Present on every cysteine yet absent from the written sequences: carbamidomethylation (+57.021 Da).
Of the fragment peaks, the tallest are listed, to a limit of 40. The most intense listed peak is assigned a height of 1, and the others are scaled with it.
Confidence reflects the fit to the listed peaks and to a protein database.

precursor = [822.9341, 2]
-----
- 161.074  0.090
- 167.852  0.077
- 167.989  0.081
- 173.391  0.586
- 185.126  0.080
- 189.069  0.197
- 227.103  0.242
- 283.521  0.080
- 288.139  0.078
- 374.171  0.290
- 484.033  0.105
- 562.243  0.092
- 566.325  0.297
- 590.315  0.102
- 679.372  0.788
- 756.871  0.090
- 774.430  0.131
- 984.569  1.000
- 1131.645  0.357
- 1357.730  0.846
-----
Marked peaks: y5 at 590.315; y7 at 774.430; y9 at 984.569; y10 at 1131.645; y10++ at 566.325; y12 at 1357.730; y12++ at 679.372; b2 at 189.069; b3 at 288.139; a2 at 161.074; internal PE at 227.103; internal PEF at 374.171
Proposed sequence: GMVPEFPIALLACAR (probable, 90%)
PTMs: only the fixed ones | Elemental formula: C74H121N19O19S2 | Theoretical neutral mass: 1643.8528 Da | Explained intensity: 79% | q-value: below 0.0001 | Protein match: Acetate--CoA ligase (acsA2, A0A0D8FRT3) | Location: 143-157 | Stretches of unproven order: G1-M2, P4-E5, P7-I8, A9-L10, L11-R15

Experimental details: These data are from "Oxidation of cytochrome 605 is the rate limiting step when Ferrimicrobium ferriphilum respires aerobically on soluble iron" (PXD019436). The biological material was derived from Ferrimicrobium acidiphilum DSM 19497. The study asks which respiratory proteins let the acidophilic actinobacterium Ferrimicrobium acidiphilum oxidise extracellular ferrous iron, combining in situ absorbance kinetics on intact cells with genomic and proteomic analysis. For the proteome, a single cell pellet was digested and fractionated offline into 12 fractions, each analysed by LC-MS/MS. Experimental condition: run type: fraction series; strain: DSM 19497; material: cells; fraction: basic reverse phase fraction 05. The peptides come from proteins digested with trypsin. The instrument in this experiment was Orbitrap Fusion; ions were fragmented by HCD.